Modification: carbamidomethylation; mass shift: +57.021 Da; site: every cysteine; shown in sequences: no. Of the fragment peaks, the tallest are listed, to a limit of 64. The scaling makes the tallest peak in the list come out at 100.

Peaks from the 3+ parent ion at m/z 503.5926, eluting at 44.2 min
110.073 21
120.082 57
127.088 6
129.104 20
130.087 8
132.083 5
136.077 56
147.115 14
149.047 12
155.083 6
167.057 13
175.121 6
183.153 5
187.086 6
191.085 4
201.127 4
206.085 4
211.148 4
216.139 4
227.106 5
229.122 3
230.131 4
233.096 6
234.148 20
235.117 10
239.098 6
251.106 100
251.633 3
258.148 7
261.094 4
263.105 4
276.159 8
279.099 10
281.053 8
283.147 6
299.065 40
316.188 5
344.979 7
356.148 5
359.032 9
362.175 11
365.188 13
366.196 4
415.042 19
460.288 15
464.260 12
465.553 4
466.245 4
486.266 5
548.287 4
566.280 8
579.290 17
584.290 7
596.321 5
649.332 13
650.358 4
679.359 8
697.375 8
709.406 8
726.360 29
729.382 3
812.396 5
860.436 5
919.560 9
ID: HPVYSLYFPEEK, very high, 99%
Mods: none
Calculated monoisotopic mass: 1507.7347 Da
Explained intensity: 37%
Backbone bonds with an ion: 6 of 11
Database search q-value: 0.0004
Source protein: Translocation protein SEC63 homolog (SEC63, Q9UGP8)
Residues: 636-647
Organism: Homo sapiens
Neutral mass: 1507.756 Da
Stretches of unproven order: H1-S5, P9-E10
Fragment annotation:
imm. H: 110.073
imm. F: 120.082
y_1-H2O: 129.104
y_1-NH3: 130.087
imm. Y: 136.077
y_1: 147.115
y_4^2: 251.633
y_2-H2O: 258.148
y_2: 276.159
int(PEE): 356.148
b_5-H2O: 566.280
y_9-H2O^2: 579.290
b_5: 584.290
y_5: 649.332
b_6-H2O: 679.359
b_6: 697.375
y_6: 812.396
b_7: 860.436

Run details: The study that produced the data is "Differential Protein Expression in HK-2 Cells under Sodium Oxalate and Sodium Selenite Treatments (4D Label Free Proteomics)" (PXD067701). Organism(s): Homo sapiens. Conditions of this sample: strain: HK-2; material: cells; treatment: sodium oxalate. Enzyme: trypsin. Instrument: Q Exactive (fragmentation by HCD).